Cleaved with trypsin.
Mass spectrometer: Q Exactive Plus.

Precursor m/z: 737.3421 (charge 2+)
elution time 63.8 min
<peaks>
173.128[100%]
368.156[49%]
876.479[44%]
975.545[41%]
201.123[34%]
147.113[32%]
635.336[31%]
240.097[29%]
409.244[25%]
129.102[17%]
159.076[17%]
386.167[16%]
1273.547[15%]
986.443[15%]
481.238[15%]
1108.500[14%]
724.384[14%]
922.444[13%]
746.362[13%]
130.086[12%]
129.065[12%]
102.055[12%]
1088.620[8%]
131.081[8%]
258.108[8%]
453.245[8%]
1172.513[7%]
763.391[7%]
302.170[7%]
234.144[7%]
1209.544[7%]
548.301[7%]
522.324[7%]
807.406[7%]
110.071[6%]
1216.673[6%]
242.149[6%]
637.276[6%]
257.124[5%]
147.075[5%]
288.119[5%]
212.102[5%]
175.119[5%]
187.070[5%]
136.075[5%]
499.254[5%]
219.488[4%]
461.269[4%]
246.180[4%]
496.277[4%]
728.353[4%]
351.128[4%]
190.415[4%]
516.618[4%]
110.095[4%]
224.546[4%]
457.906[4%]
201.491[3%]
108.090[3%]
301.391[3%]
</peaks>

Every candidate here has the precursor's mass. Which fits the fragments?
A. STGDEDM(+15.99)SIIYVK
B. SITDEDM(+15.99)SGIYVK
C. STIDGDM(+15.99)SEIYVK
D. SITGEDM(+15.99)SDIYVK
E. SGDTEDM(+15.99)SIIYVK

Select D (SITGEDM(+15.99)SDIYVK). Looking at matched b and y ions, we get 4 for A, 9 for B, 6 for C, 11 for D and 4 for E.

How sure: very high
Fragment matches:
immonium E: 102.055
y1-H2O: 129.102
y1-NH3: 130.086
immonium Y: 136.075
y1: 147.113
a2: 173.128
b2: 201.123
y2: 246.180
int(TGE): 288.119
b3: 302.170
y3: 409.244
y4: 522.324
y11(2+): 637.276
y6: 724.384
y8-CH4SO: 922.444
y8: 986.443
y10: 1172.513
y11: 1273.547